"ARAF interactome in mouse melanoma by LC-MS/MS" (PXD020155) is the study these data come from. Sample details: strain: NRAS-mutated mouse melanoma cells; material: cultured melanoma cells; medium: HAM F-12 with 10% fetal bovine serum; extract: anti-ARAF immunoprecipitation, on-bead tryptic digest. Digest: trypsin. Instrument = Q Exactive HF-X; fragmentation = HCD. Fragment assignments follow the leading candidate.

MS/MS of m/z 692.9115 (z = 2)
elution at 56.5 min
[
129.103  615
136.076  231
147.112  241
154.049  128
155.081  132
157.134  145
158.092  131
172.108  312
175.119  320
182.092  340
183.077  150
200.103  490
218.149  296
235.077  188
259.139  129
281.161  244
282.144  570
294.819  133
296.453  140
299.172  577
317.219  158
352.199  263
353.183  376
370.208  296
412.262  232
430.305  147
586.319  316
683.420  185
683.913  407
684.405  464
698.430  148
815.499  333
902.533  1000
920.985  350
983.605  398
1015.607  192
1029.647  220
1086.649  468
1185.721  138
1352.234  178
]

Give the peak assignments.
- 147.11: y_1 +K
- 218.15: y_2 +A
- 317.22: y_3 +V
- 430.31: y_4 +L
- 815.50: y_8
- 902.53: y_9 +S
- 1015.61: y_10 +I
- 1086.65: y_11 +A
- 1185.72: y_12 +V
- 200.10: b_2 +QA
- 299.17: b_3 +V
- 370.21: b_4 +A
- 129.10: y_1-H2O
- 182.09: b_2-H2O
- 183.08: b_2-NH3
- 281.16: b_3-H2O
- 282.14: b_3-NH3
- 352.20: b_4-H2O
- 353.18: b_4-NH3
- 172.11: a_2
- 683.91: p-H2O++
- 684.41: p-NH3++

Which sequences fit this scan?
QAVAISSGQILVAK
ID confidence: 99%